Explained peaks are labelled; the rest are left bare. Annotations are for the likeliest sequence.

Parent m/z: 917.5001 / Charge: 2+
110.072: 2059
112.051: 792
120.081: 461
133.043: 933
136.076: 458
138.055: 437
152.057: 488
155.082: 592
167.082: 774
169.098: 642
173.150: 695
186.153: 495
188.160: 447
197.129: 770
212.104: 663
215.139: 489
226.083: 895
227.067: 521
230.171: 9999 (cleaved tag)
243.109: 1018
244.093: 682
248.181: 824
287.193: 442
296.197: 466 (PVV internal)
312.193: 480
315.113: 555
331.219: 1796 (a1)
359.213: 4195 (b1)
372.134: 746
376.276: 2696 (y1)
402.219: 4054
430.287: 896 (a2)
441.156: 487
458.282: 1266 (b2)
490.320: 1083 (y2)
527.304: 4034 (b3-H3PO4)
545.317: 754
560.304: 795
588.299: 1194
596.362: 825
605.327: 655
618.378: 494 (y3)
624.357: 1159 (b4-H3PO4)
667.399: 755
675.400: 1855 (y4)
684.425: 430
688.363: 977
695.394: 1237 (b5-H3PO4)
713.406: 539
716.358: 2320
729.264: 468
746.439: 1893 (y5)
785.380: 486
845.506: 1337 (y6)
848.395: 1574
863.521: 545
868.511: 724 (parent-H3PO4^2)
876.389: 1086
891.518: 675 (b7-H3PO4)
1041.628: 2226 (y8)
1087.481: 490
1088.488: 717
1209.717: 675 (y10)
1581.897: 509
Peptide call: [+229.1629]-EVS[+79.9663]PAPVVAGQNK[+229.1629]
Assignment confidence: secure, 99%
Mods: a TMT 6/10/11-plex tag on the N-terminus, phosphorylation on S3 and a TMT 6/10/11-plex tag on K13
Theoretical neutral mass: 1832.9803 Da
Organism: Mus musculus
Observed mass: 1832.986 Da

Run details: Species sampled: Mus musculus. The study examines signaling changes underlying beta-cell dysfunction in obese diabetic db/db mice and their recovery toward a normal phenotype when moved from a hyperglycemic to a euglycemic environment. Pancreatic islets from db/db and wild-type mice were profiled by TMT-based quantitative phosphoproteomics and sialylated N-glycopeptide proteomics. Islet proteins digested, TMT labeled, sequential TiO2 enrichment of phosphopeptides and formerly sialylated N-linked glycopeptides; LC-MS/MS on Orbitrap Fusion Lumos and Q Exactive HF.